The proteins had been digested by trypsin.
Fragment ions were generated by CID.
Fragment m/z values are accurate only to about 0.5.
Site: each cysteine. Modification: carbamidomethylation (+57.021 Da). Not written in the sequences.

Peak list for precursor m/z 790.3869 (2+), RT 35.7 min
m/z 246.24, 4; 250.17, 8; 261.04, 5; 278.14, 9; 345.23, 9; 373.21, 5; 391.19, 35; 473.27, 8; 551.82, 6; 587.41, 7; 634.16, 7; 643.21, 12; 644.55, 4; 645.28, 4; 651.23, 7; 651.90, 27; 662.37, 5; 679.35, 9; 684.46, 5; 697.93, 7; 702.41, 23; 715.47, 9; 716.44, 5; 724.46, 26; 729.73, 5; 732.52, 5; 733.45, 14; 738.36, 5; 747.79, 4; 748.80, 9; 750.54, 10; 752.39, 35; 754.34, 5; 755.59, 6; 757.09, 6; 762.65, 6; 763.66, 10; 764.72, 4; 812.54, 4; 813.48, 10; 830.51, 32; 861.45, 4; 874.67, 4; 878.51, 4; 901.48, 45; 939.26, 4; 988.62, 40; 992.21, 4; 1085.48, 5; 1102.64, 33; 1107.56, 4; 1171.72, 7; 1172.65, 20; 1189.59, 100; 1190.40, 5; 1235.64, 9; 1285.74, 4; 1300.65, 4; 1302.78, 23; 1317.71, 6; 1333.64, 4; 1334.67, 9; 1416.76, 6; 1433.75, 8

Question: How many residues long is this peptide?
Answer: 15 amino acid residues.

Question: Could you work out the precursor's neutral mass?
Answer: Computed: 1578.759 Da. Method: (m/z − 1.00728) × 2.

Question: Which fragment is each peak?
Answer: 246.24 y2, 250.17 a2, 261.04 b2-NH3, 278.14 b2, 345.23 y3, 373.21 b3-H2O, 391.19 b3, 473.27 y5, 551.82 y11²⁺, 587.41 y6, 651.90 y13²⁺, 662.37 b6-NH3, 679.35 b6, 684.46 y7-H2O, 702.41 y7, 724.46 y14-H2O²⁺, 732.52 b7-H2O, 733.45 y14²⁺ or b7-NH3, 750.54 b7, 812.54 y8-H2O, 813.48 y8-NH3, 830.51 y8, 861.45 b8-NH3, 878.51 b8, 901.48 y9, 988.62 y10, 1102.64 y11, 1107.56 b10, 1171.72 y12-H2O, 1172.65 y12-NH3, 1189.59 y12, 1190.40 y12 13C, 1235.64 b12, 1285.74 y13-NH3, 1302.78 y13, 1317.71 b13-NH3, 1334.67 b13, 1416.76 b14-NH3, 1433.75 b14

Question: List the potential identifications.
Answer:
1) NYISNSAQS[+27.9949]NGAVVK (confidence 90%)